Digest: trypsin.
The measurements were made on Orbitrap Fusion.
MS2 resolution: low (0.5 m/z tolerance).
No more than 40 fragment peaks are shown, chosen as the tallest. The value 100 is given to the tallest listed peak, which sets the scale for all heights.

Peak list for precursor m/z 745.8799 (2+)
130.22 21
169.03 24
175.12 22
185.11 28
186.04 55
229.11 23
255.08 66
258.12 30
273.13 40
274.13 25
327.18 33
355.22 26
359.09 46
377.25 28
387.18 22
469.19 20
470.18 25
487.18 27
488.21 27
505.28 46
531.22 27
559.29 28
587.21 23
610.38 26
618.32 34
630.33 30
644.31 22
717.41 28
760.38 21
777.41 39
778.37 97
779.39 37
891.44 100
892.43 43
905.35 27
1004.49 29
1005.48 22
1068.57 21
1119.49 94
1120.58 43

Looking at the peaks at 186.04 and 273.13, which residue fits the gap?
For a gap of 87.09, the match is serine (S), with residue mass 87.03.

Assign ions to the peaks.
y(3) (377.25); y(4) (505.28); y(5) (618.32); y(6) (778.37); y(7) (891.44); y(8) (1004.49); y(9) (1119.49); b(2) (186.04); b(3) (273.13); b(5) (487.18); y(4)-NH3 (488.21); y(6)-H2O (760.38); y(11)-H2O 2+ (644.31); b(2)-NH3 (169.03); b(3)-H2O (255.08); b(4)-NH3 (355.22); b(5)-H2O (469.19); b(5)-NH3 (470.18); y(6) M+1 (779.39); y(7) M+1 (892.43); y(8) M+1 (1005.48); y(9) M+1 (1120.58)

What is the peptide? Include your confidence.
ANSVDILC[Carbamidomethyl]LQETK
P(correct): 0.99

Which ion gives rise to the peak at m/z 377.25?
Assignment for m/z 377.25: y(3), i.e. the last 3 residues (ETK), charge 1+.